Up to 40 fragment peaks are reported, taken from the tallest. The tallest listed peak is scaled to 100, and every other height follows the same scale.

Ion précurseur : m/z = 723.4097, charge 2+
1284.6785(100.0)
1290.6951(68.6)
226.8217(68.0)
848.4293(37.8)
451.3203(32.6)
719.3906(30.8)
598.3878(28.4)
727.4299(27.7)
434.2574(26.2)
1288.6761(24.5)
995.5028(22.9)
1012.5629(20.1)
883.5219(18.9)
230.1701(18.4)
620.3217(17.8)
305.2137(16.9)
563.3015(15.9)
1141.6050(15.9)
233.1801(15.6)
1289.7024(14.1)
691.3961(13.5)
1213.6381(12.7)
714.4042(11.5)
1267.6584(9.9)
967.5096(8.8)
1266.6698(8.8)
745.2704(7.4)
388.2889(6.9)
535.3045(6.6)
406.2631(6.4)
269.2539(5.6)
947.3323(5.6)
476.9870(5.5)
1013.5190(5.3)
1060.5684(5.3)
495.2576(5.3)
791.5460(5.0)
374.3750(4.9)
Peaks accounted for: y1 +K[TMTpro] (451.3203), y2 +F (598.3878), y3 +E (727.4299), y5 +GV (883.5219), y6 +E (1012.5629), b1 +[TMTpro]-E (434.2574), b2 +E (563.3015), b3 +G (620.3217), b4 +V (719.3906), b5 +E (848.4293), b6 +F (995.5028), a1 (406.2631), a2 (535.3045), a4 (691.3961), a6 (967.5096), parent-H2O++ (714.4042), intact tag (305.2137)
Proposed sequence: [TMTpro]-EEGVEFK[TMTpro] 0.99
Monoisotopic mass: 1444.8059 Da; Precursor mass error: -0.7 ppm; Cleavages seen: 6 of 6

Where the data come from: Digestion protease: trypsin. MS/MS acquired on Orbitrap Fusion Lumos.